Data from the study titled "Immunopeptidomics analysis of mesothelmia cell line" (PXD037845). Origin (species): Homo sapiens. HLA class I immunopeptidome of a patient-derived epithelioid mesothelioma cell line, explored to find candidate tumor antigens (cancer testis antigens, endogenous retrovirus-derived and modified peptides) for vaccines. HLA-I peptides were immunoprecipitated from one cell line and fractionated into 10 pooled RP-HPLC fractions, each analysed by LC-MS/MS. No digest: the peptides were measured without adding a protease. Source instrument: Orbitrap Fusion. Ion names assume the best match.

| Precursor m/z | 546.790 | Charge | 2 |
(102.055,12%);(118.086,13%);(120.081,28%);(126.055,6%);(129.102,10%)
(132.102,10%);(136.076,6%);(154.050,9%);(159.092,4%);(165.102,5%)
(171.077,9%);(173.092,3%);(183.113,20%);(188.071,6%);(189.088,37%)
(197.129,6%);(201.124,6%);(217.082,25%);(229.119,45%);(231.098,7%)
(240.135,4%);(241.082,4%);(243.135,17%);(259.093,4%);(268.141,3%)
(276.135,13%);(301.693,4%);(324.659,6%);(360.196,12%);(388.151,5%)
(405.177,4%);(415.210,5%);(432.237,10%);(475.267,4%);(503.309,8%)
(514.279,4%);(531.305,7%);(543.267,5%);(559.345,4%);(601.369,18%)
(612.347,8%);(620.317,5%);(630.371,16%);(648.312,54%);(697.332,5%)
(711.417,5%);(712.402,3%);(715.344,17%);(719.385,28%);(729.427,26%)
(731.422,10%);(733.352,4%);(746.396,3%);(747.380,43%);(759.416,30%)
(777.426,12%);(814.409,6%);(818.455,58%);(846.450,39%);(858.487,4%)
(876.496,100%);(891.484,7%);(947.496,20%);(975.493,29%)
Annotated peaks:
- imm(E), 102.055
- y1+, 118.086
- imm(F), 120.081
- a2+, 189.088
- b2+, 217.082
- y2-H2O+, 229.119
- int. FQ, 276.135
- b5++, 324.659
- int. EFQ, 405.177
- int. FQR, 432.237
- int. FQRV, 531.305
- y5+, 601.369
- a5+, 620.317
- b5+, 648.312
- y6-H2O+, 711.417
- y6-NH3+, 712.402
- a6+, 719.385
- y6+, 729.427
- b6+, 747.380
- a7+, 818.455
- b7+, 846.450
- y7-H2O+, 858.487
- y7+, 876.496
- a8+, 947.496
- b8+, 975.493
First choice: SEFQRVVEV (high, 99%)
Elemental formula: C48H77N13O16; Calculated monoisotopic mass: 1091.5611 Da; Backbone bonds with an ion: 7 of 8; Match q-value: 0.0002; Protein match: ER degradation-enhancing alpha-mannosidase-like protein 2 (EDEM2, Q9BV94); Position in protein: 92-100; Neutral mass: 1091.565 Da